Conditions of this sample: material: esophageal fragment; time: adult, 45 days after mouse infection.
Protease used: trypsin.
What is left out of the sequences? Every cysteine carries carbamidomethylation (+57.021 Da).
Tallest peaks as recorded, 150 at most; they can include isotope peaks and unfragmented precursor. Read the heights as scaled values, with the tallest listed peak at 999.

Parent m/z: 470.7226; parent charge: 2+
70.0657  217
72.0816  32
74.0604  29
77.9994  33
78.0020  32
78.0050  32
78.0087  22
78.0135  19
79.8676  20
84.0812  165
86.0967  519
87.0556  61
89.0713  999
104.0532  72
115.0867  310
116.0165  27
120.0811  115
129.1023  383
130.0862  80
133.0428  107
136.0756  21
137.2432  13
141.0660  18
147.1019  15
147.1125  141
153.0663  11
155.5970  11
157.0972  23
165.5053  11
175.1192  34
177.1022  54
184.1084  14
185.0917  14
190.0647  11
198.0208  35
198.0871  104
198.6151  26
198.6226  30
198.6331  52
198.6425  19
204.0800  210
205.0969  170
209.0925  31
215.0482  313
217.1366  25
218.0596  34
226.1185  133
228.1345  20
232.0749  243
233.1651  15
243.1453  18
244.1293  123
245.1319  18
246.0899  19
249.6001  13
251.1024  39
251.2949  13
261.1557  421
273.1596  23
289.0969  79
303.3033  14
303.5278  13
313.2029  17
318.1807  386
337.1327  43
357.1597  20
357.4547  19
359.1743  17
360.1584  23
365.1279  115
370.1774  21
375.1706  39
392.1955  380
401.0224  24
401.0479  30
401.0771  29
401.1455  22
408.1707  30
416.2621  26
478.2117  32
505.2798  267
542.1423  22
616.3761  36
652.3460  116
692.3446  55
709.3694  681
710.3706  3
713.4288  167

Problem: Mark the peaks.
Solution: 147.1125 -> y1, 261.1557 -> y2, 392.1955 -> y3, 505.2798 -> y4, 652.3460 -> y5, 709.3694 -> y6, 232.0749 -> b2, 289.0969 -> b3, 129.1023 -> y1-H2O, 130.0862 -> y1-NH3, 243.1453 -> y2-H2O, 244.1293 -> y2-NH3, 375.1706 -> y3-NH3, 692.3446 -> y6-NH3, 204.0800 -> a2, 177.1022 -> GF-CO internal, 190.0647 -> CG-CO internal, 205.0969 -> GF internal, 217.1366 -> LM-CO internal, 218.0596 -> CG internal, 245.1319 -> LM internal, 246.0899 -> MN internal, 318.1807 -> GFL internal, 359.1743 -> LMN internal, 365.1279 -> CGF internal, 478.2117 -> CGFL internal, 84.0812 -> imm K-NH3, 86.0967 -> imm L/I, 87.0556 -> imm N, 104.0532 -> imm M, 120.0811 -> imm F, 133.0428 -> imm C(cam), 710.3706 -> y6 13C

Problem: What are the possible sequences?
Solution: ACGFLMNK
Estimated confidence: 0.99

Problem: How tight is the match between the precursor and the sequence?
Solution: Using the theoretical m/z of 470.7226, one obtains an error of 0.0 ppm.

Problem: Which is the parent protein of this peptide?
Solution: Phosphoglycerate kinase (PGK, P41759), residues 183 to 190; the same sequence is also encoded elsewhere (other genes: 1).